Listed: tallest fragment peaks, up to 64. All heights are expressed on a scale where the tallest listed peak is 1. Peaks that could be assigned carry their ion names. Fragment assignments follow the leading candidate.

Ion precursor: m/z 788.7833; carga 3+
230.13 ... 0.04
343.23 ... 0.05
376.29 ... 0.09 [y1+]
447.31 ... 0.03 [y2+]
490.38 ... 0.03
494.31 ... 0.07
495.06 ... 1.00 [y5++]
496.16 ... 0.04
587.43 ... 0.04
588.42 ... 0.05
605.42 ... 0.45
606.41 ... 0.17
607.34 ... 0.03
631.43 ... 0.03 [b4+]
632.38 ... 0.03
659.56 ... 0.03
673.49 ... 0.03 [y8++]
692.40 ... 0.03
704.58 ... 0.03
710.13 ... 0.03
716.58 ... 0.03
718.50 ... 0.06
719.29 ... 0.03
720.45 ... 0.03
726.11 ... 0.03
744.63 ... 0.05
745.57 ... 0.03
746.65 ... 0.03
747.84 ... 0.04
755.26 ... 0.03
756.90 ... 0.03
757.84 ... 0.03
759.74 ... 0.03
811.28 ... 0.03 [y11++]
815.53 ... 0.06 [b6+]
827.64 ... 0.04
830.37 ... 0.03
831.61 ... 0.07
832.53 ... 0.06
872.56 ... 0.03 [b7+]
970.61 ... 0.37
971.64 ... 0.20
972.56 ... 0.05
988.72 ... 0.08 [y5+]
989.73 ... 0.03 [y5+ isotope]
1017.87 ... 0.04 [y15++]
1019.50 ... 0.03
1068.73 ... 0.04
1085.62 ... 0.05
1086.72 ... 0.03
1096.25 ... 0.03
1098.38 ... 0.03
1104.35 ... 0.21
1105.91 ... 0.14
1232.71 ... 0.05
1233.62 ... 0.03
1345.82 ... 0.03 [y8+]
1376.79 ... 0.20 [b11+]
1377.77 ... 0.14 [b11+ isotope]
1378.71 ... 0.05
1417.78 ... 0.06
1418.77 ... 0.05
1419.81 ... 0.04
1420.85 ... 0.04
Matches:
  [TMT6plex]-TGENIAGFELDPSK[TMT6plex]AK[TMT6plex] | very high, 99%
Molecular formula: C97[13C]12H177N22[15N]3O32; Share of listed intensity explained: 36%; Observed mass: 2363.328 Da

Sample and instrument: The biological source of the sample is Pelagomonas calceolata. Cell pellets lysed, proteins reduced, alkylated, trypsin digested, C18 desalted, TMT10plex labelled with pooled reference channels, five sets fractionated by high-pH C18 and analysed on an LTQ Orbitrap Velos. Sample conditions: strain: CCMP1756; material: cells; medium: Aquil synthetic seawater; mixed conditions: iron replete, deplete and resupply at high and low light, day and night, plus pooled reference; fraction: 10. Digestion: trypsin. Precursors were fragmented using CID; instrument: LTQ Orbitrap Velos. Fragment m/z values are accurate only to about 0.5.